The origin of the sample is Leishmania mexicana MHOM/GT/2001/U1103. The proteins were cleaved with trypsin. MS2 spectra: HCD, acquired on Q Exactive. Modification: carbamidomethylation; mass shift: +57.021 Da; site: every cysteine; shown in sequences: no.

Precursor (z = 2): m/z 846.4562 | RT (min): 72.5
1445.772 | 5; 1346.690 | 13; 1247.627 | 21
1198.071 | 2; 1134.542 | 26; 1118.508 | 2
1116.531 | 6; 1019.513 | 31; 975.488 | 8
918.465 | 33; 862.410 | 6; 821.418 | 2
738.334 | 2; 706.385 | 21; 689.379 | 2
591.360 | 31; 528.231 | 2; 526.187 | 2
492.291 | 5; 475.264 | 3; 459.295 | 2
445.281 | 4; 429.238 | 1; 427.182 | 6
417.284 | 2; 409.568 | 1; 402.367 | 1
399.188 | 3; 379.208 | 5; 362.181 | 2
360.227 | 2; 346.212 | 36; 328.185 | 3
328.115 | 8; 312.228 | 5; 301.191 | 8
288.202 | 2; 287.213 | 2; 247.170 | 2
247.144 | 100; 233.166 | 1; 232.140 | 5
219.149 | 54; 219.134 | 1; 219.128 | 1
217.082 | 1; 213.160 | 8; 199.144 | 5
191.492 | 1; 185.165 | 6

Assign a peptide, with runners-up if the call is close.
VFVVLDTPDDVLFGR 0.99

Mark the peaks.
int VL-CO (185.165), int VV (199.144), int VL (213.160), int DT (217.082), a2 (219.149), y2 (232.140), b2 (247.144), int VVL (312.228), int PDD (328.115), int VLD (328.185), b3 (346.212), int VLF (360.227), y3-NH3 (362.181), y3 (379.208), a4 (417.284), int PDDV (427.182), b4 (445.281), int FVVL (459.295), y4-NH3 (475.264), y4 (492.291), y5 (591.360), y6 (706.385), y7 (821.418), y8 (918.465), y9 (1019.513), y10-H2O (1116.531), y10 (1134.542), y11 (1247.627), y12 (1346.690), y13 (1445.772)

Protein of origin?
Adenylate kinase (LMXM_21_1250, E9AVA9), residues 164 to 178.

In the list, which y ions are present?
y2, y3, y4, y5, y6, y7, y8, y9, y10, y11, y12 and y13.

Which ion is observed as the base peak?
The ion observed at m/z 247.144 is b2. It represents the first 2 residues (VF), charge 1+.

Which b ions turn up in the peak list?
b2, b3 and b4.